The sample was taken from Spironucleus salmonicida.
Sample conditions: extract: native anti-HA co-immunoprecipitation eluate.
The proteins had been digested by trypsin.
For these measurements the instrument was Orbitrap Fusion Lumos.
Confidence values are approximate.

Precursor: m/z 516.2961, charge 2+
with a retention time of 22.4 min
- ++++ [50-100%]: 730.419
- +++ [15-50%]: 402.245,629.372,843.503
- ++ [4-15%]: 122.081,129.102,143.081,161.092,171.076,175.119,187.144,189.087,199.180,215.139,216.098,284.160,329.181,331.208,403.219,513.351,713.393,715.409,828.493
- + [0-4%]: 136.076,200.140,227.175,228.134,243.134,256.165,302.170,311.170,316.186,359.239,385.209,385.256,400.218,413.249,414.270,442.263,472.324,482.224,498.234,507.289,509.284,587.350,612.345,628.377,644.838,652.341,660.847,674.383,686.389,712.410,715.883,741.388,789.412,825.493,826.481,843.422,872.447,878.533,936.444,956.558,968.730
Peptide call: STITNIAGVR (secure, 99%)
Elemental formula: C43H78N14O15 | Precursor mass error: +0.5 ppm | Backbone bonds with an ion: 6 of 9 | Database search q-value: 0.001 | Protein: ATP synthase subunit D (SS50377_16994, V6LFK1) | Protein positions: 93-102 | Observed mass: 1030.578 Da
Peak annotations: 161.092 a2+, 171.076 b2-H2O+, 175.119 y1+, 187.144 int(TI-CO), 189.087 b2+, 200.140 int(NI-CO), 215.139 int(TI), 216.098 int(TN), 228.134 int(NI), 284.160 b3-H2O+, 302.170 b3+, 311.170 int(ITN-H2O), 316.186 int(TIT), 329.181 int(ITN), 331.208 y3+, 385.209 b4-H2O+, 400.218 int(TNIA), 402.245 y4+, 403.219 b4+, 413.249 y8-H2O++, 442.263 int(ITNI), 507.289 prec-H2O++, 629.372 y6+, 712.410 y7-H2O+, 713.393 y7-NH3+, 730.419 y7+, 825.493 y8-H2O+, 826.481 y8-NH3+, 843.503 y8+
Probably co-isolated: LEQLKM(ox)DSDLALR, 3+, precursor 516.61. Ions: 243.134 b2+, 359.239 y3+, 472.324 y4+, 587.350 y5+, 674.383 y6+, 789.412 y7+, 936.444 y8+